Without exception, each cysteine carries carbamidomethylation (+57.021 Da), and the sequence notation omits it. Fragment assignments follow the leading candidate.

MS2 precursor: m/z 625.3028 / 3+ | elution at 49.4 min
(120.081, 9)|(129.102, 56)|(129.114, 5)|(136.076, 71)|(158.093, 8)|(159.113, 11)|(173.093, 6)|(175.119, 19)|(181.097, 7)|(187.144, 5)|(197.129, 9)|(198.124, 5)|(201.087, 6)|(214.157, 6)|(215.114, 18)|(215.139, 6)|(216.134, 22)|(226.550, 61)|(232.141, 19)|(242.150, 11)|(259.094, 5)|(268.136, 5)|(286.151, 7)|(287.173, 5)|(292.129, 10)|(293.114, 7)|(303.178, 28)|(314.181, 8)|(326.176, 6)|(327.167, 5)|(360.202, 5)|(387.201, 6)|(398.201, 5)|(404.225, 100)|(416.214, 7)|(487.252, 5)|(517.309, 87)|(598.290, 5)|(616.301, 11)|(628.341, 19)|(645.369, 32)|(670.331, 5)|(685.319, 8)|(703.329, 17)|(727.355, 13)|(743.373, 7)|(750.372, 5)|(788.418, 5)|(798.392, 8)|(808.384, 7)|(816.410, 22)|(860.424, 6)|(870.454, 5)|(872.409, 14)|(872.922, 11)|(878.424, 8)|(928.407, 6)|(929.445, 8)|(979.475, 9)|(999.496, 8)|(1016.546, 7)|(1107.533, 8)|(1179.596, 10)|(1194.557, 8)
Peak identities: y1 +R (175.119) | y2 +G (232.141) | y5 +FQY (670.331) | y6 +G (727.355) | y8 +TT (929.445) | b6 (616.301) | y1-17 (158.093) | y2-17 (215.114) | b6-18 (598.290) | a3 (287.173) | F immonium (120.081) | R immonium (129.114) | Y immonium (136.076)
Best hit: GKEDSVTLDTTGFQYGR
Confidence: high, 90%
Molecular formula: C80H124N22O30; Cleavages seen: 6 of 16; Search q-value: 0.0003; From protein: Methyltransferase (FOMPIDRAFT_1156614, S8G2A2); Observed mass: 1872.887 Da

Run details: Sample origin: Fomitopsis pinicola. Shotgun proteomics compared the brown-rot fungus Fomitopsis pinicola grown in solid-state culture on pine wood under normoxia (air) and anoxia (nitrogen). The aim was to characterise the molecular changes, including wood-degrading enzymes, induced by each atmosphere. The digestion used trypsin. The mass spectrometer used for acquisition was Orbitrap Exploris 480.